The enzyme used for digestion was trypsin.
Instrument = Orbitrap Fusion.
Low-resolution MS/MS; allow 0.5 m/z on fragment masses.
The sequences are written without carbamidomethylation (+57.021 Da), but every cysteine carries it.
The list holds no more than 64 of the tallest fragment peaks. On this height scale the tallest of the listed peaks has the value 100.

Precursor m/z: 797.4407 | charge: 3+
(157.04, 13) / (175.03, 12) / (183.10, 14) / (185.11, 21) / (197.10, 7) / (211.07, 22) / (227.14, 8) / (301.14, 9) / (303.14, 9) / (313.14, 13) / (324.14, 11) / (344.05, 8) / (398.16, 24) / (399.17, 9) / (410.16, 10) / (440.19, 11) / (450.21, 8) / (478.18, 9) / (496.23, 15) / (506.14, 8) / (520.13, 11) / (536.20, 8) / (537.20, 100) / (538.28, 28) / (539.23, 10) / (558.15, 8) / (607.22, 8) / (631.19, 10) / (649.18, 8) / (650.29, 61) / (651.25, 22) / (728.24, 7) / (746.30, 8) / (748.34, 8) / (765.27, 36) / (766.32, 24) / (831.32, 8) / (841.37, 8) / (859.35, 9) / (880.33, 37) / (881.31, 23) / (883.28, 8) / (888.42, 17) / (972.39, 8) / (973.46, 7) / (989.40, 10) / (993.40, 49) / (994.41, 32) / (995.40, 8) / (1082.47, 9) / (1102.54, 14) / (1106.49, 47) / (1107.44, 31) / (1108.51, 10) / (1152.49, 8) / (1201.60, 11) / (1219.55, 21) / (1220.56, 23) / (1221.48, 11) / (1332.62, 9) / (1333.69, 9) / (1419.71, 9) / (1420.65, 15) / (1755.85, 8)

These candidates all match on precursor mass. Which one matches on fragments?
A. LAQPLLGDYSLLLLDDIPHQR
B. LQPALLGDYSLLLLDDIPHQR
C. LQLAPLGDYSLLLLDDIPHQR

A fits best.

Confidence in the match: 99%
Peaks accounted for: [(157.04, "a2 or y1-H2O"), (175.03, "y1"), (185.11, "b2"), (303.14, "y2"), (313.14, "b3"), (410.16, "b4"), (440.19, "y3"), (506.14, "b5-NH3"), (520.13, "y4-NH3"), (537.20, "y4"), (538.28, "y4 13C"), (650.29, "y5"), (651.25, "y5 13C"), (748.34, "y6-NH3"), (765.27, "y6"), (880.33, "y7"), (881.31, "y7 13C"), (993.40, "y8"), (994.41, "y8 13C"), (1106.49, "y9"), (1107.44, "y9 13C"), (1201.60, "y10-H2O"), (1219.55, "y10"), (1332.62, "y11"), (1333.69, "y11 13C"), (1419.71, "y12")]